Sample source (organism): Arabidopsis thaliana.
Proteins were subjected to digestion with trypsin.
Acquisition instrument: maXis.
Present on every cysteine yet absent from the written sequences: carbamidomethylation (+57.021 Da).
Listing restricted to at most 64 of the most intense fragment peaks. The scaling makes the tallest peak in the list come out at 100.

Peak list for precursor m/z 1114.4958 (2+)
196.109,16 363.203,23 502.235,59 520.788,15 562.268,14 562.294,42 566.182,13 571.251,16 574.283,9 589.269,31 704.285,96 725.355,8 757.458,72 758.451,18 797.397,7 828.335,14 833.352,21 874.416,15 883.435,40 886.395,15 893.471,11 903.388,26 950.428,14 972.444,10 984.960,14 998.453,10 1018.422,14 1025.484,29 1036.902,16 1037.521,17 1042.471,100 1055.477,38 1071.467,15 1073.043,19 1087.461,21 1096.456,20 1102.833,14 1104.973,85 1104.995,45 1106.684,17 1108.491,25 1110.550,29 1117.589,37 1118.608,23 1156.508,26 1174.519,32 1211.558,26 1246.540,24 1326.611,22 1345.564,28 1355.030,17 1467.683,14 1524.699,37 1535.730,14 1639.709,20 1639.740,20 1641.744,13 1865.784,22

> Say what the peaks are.
363.203: y3 +STR, 562.294: y6 +GAA, 725.355: y7 +Y, 883.435: y9 +SA, 998.453: y10 +D, 1055.477: y11 +G, 1211.558: y13 +GV, 1467.683: y16 +AAN, 1524.699: y17 +G, 1639.740: y18 +N[Deamidated], 1042.471: y22^2, 502.235: b5, 589.269: b6 +S, 704.285: b7 +N[Deamidated], 903.388: b10 +GAA, 1345.564: b15, 1865.784: b21, 571.251: b6-H2O, 1156.508: b13-NH3

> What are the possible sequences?
SGPPYSN[Deamidated]GAANGVGDSAYGAASTR [near certain]

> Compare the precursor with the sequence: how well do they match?
The m/z should be 1114.4962 in theory, so the error is -0.3 ppm.

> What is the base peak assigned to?
The m/z 1042.471 peak is y22^2, meaning the last 22 residues (PPYSNGAANGVGDSAYGAASTR), charge 2+.

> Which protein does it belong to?
DEAD-box ATP-dependent RNA helicase 14 (RH14, Q8H136), residues 100 to 123; number of other genes with the same peptide: 3.

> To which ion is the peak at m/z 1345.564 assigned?
m/z: 1345.564 | Ion: b15 | Description: the first 15 residues (SGPPYSNGAANGVGD), charge 1+